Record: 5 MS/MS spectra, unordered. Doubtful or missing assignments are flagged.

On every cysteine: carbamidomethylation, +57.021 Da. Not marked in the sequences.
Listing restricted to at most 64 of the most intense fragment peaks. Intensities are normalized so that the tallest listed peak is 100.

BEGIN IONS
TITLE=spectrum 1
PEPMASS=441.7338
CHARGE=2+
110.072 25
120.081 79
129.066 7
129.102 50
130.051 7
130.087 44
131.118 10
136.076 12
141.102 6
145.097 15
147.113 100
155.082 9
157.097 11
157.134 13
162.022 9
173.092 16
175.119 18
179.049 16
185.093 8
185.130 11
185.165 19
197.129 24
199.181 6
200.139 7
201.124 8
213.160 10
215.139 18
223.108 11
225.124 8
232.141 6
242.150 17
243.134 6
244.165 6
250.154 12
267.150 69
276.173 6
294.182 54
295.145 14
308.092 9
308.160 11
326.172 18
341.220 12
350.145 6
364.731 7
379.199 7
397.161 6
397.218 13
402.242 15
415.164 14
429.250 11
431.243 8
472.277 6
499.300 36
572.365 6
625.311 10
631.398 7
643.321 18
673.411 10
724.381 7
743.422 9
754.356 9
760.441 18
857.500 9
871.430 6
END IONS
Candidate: unassigned

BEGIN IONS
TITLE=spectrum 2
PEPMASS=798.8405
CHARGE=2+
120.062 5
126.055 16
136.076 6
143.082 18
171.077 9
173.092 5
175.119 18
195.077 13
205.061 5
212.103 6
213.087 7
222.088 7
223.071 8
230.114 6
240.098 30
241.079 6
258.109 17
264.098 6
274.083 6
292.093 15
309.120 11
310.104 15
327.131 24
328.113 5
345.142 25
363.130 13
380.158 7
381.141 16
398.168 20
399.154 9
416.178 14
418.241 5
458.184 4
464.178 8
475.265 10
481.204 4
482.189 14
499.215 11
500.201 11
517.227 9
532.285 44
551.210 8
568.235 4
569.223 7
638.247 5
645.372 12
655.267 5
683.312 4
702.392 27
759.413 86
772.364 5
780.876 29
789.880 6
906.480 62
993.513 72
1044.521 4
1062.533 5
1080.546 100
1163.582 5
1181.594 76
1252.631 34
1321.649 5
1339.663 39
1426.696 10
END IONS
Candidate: not identified

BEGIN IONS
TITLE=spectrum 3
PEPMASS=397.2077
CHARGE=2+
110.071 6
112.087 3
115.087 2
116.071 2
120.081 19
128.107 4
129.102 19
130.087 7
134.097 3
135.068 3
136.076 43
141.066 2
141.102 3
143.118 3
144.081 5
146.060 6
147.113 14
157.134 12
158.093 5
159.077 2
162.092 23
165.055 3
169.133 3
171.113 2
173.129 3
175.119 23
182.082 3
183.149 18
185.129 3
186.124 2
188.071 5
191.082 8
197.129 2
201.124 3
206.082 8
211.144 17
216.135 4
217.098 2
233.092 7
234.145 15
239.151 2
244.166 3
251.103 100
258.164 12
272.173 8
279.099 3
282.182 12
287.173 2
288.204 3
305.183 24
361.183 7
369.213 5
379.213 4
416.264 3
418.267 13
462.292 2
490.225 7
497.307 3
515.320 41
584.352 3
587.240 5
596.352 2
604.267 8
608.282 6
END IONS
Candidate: DYPLASK, 85%
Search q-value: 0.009 | Residues whose order the peaks leave open: D1-Y2
Peak annotations: 251.10 [a2], 136.08 [imm. Y], 515.32 [y5], 305.18 [y3], 129.10 [y1-H2O], 183.15 [internal PL-CO], 211.14 [internal PL], 234.15 [y2], 147.11 [y1], 418.27 [y4], 282.18 [internal PLA], 258.16 [y5(2+)], 157.13 [internal LA-CO], 130.09 [y1-NH3], 369.21 [internal PLAS], 216.14 [y2-H2O], 279.10 [b2], 201.12 [y4-NH3(2+)], 497.31 [y5-H2O], 185.13 [internal LA], 159.08 [internal AS], 287.17 [y3-H2O], 141.07 [internal AS-H2O]

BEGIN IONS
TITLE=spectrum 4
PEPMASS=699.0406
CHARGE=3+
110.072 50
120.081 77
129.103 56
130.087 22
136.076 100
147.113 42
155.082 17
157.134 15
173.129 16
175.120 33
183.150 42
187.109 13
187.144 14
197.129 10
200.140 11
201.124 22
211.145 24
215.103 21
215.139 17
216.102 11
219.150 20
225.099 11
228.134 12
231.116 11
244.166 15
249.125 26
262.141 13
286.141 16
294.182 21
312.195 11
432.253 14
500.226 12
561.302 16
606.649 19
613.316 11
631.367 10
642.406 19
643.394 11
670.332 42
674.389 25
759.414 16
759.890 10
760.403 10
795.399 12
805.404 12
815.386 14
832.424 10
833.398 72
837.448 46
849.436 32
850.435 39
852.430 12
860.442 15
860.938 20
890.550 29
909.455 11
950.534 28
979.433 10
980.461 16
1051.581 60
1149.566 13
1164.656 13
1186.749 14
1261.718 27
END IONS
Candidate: unidentified

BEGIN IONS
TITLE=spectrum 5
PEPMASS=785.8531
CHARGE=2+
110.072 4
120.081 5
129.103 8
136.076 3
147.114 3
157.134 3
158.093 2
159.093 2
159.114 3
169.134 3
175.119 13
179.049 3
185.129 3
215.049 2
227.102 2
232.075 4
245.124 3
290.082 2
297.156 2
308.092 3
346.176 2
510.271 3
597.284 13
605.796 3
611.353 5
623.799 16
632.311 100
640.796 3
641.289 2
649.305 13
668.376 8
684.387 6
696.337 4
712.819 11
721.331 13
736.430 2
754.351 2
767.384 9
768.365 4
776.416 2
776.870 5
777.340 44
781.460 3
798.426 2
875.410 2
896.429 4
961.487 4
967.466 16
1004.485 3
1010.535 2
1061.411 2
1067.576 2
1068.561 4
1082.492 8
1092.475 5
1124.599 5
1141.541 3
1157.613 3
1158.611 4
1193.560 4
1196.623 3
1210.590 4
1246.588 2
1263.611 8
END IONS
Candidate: not identified

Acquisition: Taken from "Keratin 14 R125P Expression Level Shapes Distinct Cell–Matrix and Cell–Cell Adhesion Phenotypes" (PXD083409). The analysed material came from Homo sapiens. Conditions of this sample: material: integrin adhesion complexes from keratinocytes; time: 72 h culture; extract: DTBP-crosslinked integrin adhesion complex isolation, in-gel trypsin digestion. Protein digestion was performed with trypsin. Spectrometer: Q Exactive HF.